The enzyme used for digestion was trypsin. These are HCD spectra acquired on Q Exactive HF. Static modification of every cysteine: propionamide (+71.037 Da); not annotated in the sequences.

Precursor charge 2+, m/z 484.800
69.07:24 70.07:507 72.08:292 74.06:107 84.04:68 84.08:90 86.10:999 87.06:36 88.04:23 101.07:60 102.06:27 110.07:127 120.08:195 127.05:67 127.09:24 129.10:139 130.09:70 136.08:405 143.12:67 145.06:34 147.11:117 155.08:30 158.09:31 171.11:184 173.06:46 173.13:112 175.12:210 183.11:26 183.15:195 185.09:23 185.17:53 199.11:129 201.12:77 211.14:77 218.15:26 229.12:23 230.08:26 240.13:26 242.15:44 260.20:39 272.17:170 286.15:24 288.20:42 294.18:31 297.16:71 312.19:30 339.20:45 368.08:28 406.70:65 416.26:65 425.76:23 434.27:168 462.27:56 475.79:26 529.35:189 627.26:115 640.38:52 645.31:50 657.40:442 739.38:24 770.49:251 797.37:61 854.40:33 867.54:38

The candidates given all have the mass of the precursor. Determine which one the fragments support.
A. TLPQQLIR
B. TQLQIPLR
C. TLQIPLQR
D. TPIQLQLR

TPIQLQLR (D).

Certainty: confident
Peak labels: imm. L/I 86.10; imm. P 70.07; y5 657.40; y6 770.49; y1 175.12; internal PI-28 183.15; y4 529.35; a2 171.11; y7^2+ 434.27; b2 199.11; a1 74.06; internal PI 211.14; imm. Q-17 84.04; y3 416.26; imm. Q 101.07; y5-17 640.38; internal PIQ 339.20; internal IQ 242.15; y2 288.20; y7 867.54; b3-18 294.18; y1-17 158.09; b3 312.19; precursor-18^2+ 475.79; y7-17^2+ 425.76